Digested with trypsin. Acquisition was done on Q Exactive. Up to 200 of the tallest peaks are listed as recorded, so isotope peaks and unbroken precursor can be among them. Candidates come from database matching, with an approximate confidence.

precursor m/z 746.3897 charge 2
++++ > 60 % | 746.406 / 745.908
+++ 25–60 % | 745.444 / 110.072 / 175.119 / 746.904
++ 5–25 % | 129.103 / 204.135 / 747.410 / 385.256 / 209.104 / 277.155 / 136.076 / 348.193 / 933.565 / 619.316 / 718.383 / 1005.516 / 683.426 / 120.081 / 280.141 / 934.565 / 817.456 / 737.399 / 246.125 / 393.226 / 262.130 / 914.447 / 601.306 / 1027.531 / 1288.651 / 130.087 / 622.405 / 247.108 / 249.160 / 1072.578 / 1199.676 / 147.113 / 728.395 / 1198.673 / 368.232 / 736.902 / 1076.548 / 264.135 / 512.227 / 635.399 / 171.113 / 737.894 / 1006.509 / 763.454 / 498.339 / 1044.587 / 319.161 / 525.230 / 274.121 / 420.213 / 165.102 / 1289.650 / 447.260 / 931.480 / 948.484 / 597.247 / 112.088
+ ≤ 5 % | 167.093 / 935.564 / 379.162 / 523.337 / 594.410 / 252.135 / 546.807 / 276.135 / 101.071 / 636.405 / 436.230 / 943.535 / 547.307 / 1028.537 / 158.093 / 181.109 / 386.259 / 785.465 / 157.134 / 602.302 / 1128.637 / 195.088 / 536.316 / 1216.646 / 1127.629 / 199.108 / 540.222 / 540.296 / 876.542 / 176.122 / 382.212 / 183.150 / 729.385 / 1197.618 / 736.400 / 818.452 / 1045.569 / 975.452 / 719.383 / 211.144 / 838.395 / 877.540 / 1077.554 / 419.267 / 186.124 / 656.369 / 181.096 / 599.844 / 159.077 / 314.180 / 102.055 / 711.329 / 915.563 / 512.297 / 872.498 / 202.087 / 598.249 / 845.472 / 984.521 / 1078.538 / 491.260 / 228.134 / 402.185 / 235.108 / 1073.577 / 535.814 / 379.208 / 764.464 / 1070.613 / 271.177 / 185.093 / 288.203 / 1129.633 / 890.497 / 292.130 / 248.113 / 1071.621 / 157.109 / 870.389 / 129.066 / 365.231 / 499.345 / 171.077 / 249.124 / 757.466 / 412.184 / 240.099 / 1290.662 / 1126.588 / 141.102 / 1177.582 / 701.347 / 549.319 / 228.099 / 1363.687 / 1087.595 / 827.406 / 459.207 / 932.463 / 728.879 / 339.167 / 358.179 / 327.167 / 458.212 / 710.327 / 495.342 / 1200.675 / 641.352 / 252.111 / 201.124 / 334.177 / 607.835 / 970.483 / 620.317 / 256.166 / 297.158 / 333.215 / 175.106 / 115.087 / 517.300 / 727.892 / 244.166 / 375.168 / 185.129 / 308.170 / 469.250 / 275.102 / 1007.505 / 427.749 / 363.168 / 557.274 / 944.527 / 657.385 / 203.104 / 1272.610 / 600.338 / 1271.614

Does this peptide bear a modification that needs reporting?
None.

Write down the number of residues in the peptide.
Residues: 14.

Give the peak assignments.
y1+ +K 147.113; y2+ +G 204.135; y3+ +D 319.161; y4+ +T 420.213; y8+ 870.389; b5+ 523.337; b6+ +V 622.405; b7+ +Y 785.465; b8+ +S 872.498; b9+ +A 943.535; b10+ +E 1072.578; b12+ +TD 1288.651; y1-H2O+ 129.103; y1-NH3+ 130.087; y2-H2O+ 186.124; b8-H2O++ 427.749; b12-NH3+ 1271.614; a5+ 495.342; a6+ 594.410; a7+ 757.466; a10+ 1044.587; immonium E 102.055; immonium R-NH3 112.088; immonium Y 136.076; b10+ M+1 1073.577; b12-NH3+ M+1 1272.610; b12+ M+1 1289.650; b12+ M+2 1290.662

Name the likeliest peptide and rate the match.
RGPLVVYSAETDGK
How sure: very strong, 99%

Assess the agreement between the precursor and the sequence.
Taking 746.3937 as the calculated m/z, the error equals -5.4 ppm.

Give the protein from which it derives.
60S ribosomal protein L4-A (NCU03757, Q1K7B7), residues 205 to 218.

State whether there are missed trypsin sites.
1 left uncut: after R1.

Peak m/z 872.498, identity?
mz=872.498; ion=b8+; description=the first 8 residues (RGPLVVYS), charge 1+